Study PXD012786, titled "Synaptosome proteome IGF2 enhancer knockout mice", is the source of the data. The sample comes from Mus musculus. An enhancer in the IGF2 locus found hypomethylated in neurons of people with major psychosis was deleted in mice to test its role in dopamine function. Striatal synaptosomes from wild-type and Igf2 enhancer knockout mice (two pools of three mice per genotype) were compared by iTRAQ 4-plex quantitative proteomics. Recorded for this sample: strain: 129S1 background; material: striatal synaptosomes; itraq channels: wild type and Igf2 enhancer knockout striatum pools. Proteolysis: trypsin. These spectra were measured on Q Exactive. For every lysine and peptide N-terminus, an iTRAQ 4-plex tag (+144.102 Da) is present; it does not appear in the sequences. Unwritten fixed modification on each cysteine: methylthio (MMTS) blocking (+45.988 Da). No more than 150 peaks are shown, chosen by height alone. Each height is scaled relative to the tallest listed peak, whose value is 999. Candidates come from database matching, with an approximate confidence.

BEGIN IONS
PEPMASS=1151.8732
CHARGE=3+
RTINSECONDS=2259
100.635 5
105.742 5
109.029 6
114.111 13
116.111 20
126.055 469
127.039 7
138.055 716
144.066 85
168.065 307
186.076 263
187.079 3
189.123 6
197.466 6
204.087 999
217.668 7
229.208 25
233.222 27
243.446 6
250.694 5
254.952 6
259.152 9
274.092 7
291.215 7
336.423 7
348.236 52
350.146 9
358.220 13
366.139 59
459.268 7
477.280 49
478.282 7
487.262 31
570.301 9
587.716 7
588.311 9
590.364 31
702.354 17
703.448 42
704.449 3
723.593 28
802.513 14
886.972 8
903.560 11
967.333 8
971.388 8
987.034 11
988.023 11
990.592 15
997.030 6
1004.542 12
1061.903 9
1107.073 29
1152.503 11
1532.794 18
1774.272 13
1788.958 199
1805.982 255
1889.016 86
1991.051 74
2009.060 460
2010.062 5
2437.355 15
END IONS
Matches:
* NVETNNSTVLIEGK plus an N-glycan near 1648 Da; its composition is open - 0.90
Neutral mass: 3452.598 Da
Fragment annotation: 114.111 -> reporter | 116.111 -> reporter | 138.055 -> HexNAc fragment oxonium | 144.066 -> HexNAc fragment oxonium | 168.065 -> HexNAc-2H2O oxonium | 186.076 -> HexNAc-H2O oxonium | 187.079 -> HexNAc-H2O oxonium M+1 | 204.087 -> HexNAc oxonium | 348.236 -> y2 | 358.220 -> b2 | 366.139 -> HexHexNAc oxonium | 459.268 -> y3-H2O | 477.280 -> y3 | 478.282 -> y3 M+1 | 487.262 -> b3 | 590.364 -> y4 | 702.354 -> b5 | 703.448 -> y5 | 704.449 -> y5 M+1 | 802.513 -> y6 | 903.560 -> y7 | 990.592 -> y8 | 1805.982 -> Y0 | 2009.060 -> Y1 | 2010.062 -> Y1 M+1